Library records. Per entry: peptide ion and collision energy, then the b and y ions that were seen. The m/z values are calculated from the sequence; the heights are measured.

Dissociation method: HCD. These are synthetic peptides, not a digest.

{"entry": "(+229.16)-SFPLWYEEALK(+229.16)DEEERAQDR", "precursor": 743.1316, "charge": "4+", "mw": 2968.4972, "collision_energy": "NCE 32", "mz": [175.119,387.696,464.271,516.739,674.407,836.085,860.487,932.469,969.524,973.984,1055.516,1098.567], "I": [75.00,50.00,50.00,100.00,75.00,25.00,50.00,100.00,75.00,25.00,25.00,25.00], "assignment": ["y_1","y_6^2","b_2","y_8^2","b_4","y_18^3","b_5","b_19^3","b_12^2","y_14^2","y_15^2","b_14^2"]}

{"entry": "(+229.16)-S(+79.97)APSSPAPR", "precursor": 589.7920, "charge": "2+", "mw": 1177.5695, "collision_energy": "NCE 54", "mz": [175.119,272.172,397.169,440.262,468.206,527.294,614.326,711.378,782.416], "I": [100.00,77.00,32.01,50.00,10.00,17.00,22.00,27.00,10.00], "assignment": ["y_1","y_2","b_1","y_4","b_2","y_5","y_6","y_7","y_8"]}

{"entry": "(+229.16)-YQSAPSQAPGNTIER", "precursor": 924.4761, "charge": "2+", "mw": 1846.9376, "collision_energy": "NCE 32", "mz": [175.119,304.162,393.234,417.246,518.293,521.292,585.299,608.324,632.336,679.361,689.358,776.414,786.410,857.448,863.446,985.506,991.505,1062.542,1072.538,1169.591,1216.616,1240.628,1327.660,1330.659,1431.707,1455.719,1673.833], "I": [33.01,4.00,43.99,4.00,4.00,42.99,2.00,46.00,1.00,81.98,2.00,3.00,42.99,16.00,8.00,5.00,28.00,54.00,6.00,100.00,2.00,23.00,37.01,4.00,3.00,27.00,12.00], "assignment": ["y_1","y_2","b_1","y_3","y_4","b_2","y_11^2","b_3","y_5","b_4","y_6","b_5","y_7","y_8","b_6","y_9","b_7","b_8","y_10","y_11","b_10","y_12","y_13","b_11","b_12","y_14","b_14"]}

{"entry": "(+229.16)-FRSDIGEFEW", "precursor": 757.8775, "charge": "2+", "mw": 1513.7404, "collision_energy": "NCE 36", "mz": [205.097,334.140,377.239,424.745,453.256,517.777,533.340,591.311,620.372,655.833,735.399,848.483,905.504,1034.547,1138.516,1181.615,1310.658], "I": [27.00,6.00,4.00,5.00,14.00,100.00,5.00,40.99,2.00,68.02,40.99,7.00,12.00,68.99,2.00,14.00,21.00], "assignment": ["y_1","y_2","b_1","b_5^2","b_6^2","b_7^2","b_2","b_8^2","b_3","b_9^2","b_4","b_5","b_6","b_7","y_9","b_8","b_9"]}

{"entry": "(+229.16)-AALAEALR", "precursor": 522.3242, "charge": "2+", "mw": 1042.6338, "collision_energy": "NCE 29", "mz": [175.119,288.203,301.207,359.240,372.244,485.328,488.283,556.366,559.320,672.404,685.408,743.441,756.445,869.529], "I": [100.00,3.00,25.00,75.00,18.01,21.00,3.00,28.00,13.00,16.00,89.01,33.01,100.00,54.00], "assignment": ["y_1","y_2","b_1","y_3","b_2","b_3","y_4","b_4","y_5","y_6","b_5","y_7","b_6","b_7"]}